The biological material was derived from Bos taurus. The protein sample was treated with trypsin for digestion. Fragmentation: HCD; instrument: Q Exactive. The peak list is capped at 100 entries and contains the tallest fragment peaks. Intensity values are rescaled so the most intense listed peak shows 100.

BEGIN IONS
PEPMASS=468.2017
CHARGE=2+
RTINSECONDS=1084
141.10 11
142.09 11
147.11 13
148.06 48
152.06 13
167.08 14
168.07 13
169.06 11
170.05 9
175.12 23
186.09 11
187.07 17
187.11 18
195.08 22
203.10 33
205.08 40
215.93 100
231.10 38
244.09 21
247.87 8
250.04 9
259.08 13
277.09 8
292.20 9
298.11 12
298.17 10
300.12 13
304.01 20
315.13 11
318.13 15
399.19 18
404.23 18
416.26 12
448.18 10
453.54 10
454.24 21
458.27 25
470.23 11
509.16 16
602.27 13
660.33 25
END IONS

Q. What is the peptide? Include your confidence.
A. TESVANEGE (confidence 99%)

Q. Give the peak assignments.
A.
m/z 148.06: y1
m/z 205.08: y2
m/z 448.18: y4
m/z 231.10: b2
m/z 318.13: b3
m/z 602.27: b6
m/z 187.07: y2-H2O
m/z 300.12: b3-H2O
m/z 399.19: b4-H2O
m/z 470.23: b5-H2O
m/z 203.10: a2
m/z 315.13: ANE internal

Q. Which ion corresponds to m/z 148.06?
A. The signal at m/z 148.06 corresponds to y1, namely the last residue (E), charge 1+.

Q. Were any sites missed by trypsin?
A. The peptide contains none.